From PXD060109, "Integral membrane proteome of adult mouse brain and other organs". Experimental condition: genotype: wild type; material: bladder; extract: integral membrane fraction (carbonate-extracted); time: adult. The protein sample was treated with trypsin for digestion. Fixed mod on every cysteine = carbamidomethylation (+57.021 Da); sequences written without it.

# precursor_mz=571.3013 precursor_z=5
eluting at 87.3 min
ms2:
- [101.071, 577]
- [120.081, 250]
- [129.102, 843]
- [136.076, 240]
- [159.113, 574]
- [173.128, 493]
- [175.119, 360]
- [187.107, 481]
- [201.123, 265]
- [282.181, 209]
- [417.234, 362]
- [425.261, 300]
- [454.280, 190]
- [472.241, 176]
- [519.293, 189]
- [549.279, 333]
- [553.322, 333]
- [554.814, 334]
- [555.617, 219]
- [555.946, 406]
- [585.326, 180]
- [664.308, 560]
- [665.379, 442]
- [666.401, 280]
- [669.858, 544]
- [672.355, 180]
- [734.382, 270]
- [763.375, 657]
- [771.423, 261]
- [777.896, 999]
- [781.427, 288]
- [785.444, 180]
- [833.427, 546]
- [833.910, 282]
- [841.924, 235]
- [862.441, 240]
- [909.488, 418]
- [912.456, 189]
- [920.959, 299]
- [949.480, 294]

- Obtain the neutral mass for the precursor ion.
  2851.470 Da, which is the difference m/z − 1.00728 multiplied by 5.

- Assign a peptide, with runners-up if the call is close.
  VSLLKDDLQGTQSETEAKQDIQHLR [firm, 99%]

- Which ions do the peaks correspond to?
  - 175.12: y1
- 425.26: y3
- 553.32: y4
- 666.40: y5
- 781.43: y6
- 909.49: y7
- 519.29: y8++
- 554.81: y9++
- 669.86: y11++
- 734.38: y12++
- 777.90: y13++
- 841.92: y14++
- 920.96: y16++
- 187.11: b2
- 771.42: b7
- 282.18: b3-H2O
- 159.11: a2
- 173.13: int. SL-CO
- 201.12: int. SL
- 472.24: int. LKDD
- 101.07: imm. Q

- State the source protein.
  Sarcolemmal membrane-associated protein (Slmap, Q3URD3), residues 496 to 520.

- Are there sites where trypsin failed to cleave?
  Cleavage was missed after K5 and K18, for a total of 2.

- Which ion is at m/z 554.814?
  That's y9++ at m/z 554.814, in other words the last 9 residues (AKQDIQHLR), charge 2+.